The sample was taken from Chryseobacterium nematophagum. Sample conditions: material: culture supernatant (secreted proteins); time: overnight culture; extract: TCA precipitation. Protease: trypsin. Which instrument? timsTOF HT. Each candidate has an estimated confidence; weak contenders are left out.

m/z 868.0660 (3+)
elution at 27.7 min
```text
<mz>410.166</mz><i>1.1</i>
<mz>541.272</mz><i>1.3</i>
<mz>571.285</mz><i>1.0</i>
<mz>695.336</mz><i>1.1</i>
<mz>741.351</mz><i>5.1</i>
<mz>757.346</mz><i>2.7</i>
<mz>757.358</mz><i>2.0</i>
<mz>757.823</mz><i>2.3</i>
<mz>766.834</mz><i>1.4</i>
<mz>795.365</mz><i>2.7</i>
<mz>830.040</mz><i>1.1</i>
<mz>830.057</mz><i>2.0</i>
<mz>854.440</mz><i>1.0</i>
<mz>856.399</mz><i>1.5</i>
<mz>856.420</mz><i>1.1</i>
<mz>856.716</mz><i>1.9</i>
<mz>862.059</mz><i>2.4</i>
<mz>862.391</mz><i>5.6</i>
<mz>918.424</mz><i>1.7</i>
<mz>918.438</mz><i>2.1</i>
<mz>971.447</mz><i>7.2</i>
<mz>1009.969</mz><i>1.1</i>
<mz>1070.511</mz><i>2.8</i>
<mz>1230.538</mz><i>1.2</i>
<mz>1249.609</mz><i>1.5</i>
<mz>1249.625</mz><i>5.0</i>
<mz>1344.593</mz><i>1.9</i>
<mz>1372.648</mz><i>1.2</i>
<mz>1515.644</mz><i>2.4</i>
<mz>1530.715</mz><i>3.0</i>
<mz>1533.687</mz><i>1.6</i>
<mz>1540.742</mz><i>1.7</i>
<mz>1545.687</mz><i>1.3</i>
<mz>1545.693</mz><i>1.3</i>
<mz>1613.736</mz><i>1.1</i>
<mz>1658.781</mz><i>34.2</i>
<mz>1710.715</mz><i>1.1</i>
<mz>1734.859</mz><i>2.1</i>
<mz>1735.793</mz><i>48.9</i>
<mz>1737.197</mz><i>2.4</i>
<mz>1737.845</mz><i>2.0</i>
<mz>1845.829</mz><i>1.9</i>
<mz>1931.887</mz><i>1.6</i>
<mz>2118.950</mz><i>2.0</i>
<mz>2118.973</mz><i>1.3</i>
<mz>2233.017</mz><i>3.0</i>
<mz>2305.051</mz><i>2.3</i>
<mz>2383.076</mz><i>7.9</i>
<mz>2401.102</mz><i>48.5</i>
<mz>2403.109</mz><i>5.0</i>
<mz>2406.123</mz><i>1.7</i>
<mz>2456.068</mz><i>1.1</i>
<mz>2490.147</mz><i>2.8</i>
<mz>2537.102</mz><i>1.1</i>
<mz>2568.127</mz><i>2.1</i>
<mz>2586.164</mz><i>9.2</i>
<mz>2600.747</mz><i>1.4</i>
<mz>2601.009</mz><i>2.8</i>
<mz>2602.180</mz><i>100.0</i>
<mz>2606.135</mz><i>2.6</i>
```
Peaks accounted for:
541.272  y4+
757.346  y6+ +SE
856.420  y7+ +V
971.447  y8+ +D
1070.511  y9+ +V
1230.538  y10+ +C[Carbamidomethyl]
1344.593  y11+ +N
2118.950  y18+
2233.017  y19+ +N
2401.102  y21+ +PA
1372.648  b13+
766.834  b14++ +C[Carbamidomethyl]
1845.829  b17+ +VDV
2456.068  b22+
2383.076  y21-H2O+
1515.644  b14-NH3+
757.823  b14-H2O++
1613.736  b15-H2O+
862.059  parent-H2O+++
862.391  parent-NH3+++
2602.180  parent+
Call: NSPANTSTKDLENC[Carbamidomethyl]VDVSEHQEK, probability 99%
Modifications: carbamidomethylation on C14
Precursor mass error: +5.7 ppm
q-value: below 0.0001
Stretches of unproven order: N1-S2, P3-A4, T6-E12, S18-E19, H20-E22